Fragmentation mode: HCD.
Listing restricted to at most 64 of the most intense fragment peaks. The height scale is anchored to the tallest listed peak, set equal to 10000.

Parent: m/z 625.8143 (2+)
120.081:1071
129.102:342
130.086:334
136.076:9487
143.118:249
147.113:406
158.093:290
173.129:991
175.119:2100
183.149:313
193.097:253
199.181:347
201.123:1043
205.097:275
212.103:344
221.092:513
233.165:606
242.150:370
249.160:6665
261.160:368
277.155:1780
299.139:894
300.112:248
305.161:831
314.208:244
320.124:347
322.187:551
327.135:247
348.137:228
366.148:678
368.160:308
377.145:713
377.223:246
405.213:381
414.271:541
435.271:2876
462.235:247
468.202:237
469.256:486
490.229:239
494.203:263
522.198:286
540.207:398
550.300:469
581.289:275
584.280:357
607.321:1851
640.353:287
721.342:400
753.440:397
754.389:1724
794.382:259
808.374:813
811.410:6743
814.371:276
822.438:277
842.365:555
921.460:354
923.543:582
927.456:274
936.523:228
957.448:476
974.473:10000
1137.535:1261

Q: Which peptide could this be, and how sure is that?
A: LYYGFGDIFR
Est. probability: 0.99

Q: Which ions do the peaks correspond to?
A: 175.119: y1, 322.187: y2, 435.271: y3, 550.300: y4, 607.321: y5, 754.389: y6, 811.410: y7, 974.473: y8, 1137.535: y9, 277.155: b2, 158.093: y1-NH3, 305.161: y2-NH3, 794.382: y7-NH3, 957.448: y8-NH3, 249.160: a2, 193.097: internal-YG-CO, 205.097: internal-GF, 221.092: internal-YG, 233.165: internal-IF-CO, 261.160: internal-IF, 299.139: internal-YY-CO, 320.124: internal-FGD, 327.135: internal-YY, 368.160: internal-YGF, 377.145: internal-GFGD, 120.081: Imm-F, 136.076: Imm-Y